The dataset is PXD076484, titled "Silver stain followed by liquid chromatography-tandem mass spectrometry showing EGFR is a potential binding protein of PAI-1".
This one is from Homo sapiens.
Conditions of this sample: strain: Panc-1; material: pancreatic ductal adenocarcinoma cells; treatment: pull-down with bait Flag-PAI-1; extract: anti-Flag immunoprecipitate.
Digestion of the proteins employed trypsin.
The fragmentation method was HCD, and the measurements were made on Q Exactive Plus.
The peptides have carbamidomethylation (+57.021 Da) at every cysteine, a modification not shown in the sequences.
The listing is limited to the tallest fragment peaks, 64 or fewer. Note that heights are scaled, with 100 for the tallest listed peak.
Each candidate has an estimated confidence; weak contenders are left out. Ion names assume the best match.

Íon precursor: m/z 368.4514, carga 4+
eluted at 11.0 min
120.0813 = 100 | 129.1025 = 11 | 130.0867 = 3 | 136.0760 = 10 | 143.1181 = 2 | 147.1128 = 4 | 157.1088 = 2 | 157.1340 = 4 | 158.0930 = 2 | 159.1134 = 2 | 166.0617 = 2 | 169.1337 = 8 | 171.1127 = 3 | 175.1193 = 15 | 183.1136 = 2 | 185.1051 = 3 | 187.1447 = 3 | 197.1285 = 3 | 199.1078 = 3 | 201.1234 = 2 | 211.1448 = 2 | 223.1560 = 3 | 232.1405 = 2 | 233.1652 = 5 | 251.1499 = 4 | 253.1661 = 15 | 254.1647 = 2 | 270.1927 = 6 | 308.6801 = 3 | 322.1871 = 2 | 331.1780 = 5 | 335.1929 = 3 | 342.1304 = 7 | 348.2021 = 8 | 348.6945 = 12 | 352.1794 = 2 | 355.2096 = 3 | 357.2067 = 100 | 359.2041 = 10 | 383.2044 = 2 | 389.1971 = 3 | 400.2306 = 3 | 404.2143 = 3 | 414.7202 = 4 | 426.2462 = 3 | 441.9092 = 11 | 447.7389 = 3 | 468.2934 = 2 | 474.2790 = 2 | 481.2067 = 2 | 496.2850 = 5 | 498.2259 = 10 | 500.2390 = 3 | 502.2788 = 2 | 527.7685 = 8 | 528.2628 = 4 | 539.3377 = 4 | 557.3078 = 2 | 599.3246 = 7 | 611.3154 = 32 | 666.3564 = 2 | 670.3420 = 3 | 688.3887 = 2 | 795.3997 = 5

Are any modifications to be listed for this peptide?
No, none.

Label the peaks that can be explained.
120.0813 (immonium F) | 157.1088 (y1-H2O) | 158.0930 (y1-NH3) | 171.1127 (internal PT-CO) | 175.1193 (y1) | 199.1078 (internal PT) | 233.1652 (a2) | 270.1927 (internal LR) | 308.6801 (y5²⁺) | 342.1304 (internal PED) | 348.2021 (y6-H2O²⁺) | 348.6945 (y6-NH3²⁺) | 352.1794 (y9³⁺) | 355.2096 (internal PTR) | 357.2067 (y6²⁺) | 359.2041 (y3) | 383.2044 (internal RPE) | 400.2306 (b3-NH3) | 404.2143 (y10³⁺) | 414.7202 (y7²⁺) | 441.9092 (y11³⁺) | 496.2850 (internal LRPE) | 527.7685 (y9²⁺) | 599.3246 (y5-NH3)

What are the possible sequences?
FLRPEDPTRPSR
Est. probability: 99%
Alternatives: -

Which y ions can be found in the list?
y1, y3, y5, y6, y7, y9, y10 and y11.

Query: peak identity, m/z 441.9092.
m/z 441.9092 = y11³⁺; the last 11 residues (LRPEDPTRPSR), charge 3+.

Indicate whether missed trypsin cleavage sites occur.
Zero missed sites.